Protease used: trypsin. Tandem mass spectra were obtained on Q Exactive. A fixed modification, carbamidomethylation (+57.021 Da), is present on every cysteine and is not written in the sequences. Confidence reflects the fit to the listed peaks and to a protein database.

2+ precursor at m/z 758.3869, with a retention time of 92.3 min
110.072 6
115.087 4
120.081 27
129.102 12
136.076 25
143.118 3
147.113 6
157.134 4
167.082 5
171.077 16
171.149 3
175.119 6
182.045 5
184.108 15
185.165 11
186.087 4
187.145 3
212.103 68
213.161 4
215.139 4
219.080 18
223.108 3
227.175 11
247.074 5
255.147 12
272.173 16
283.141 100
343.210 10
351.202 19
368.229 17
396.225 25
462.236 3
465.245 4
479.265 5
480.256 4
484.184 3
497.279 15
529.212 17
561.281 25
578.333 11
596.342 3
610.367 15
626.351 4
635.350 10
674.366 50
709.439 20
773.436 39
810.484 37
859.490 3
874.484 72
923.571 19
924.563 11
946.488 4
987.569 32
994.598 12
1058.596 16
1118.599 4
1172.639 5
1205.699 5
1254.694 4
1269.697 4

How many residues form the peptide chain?
Residue count: 14.

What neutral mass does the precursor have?
The m/z less the proton mass (1.00728), all multiplied by 2, is 1514.759 Da.

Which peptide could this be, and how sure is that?
DMPNALTVIAM[Oxidation]APR
How sure: high
Alternative assignments: -

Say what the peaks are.
283.141: internal PNA | 874.484: y8 | 674.366: y6 | 773.436: y7 | 810.484: y8-CH4SO | 987.569: y9 | 396.225: internal PNAL | 561.281: y5 | 709.439: y7-CH4SO | 923.571: y9-CH4SO | 219.080: a2 | 529.212: b5 | 1058.596: y10 | 272.173: y2 | 610.367: y6-CH4SO | 994.598: y10-CH4SO | 255.147: y2-NH3 | 635.350: y12 2+ | 343.210: y3 | 175.119: y1 | 1205.699: y12-CH4SO | 1172.639: y11 | 247.074: b2 | 1269.697: y12 | 626.351: y12-H2O 2+ | 596.342: internal PNALTV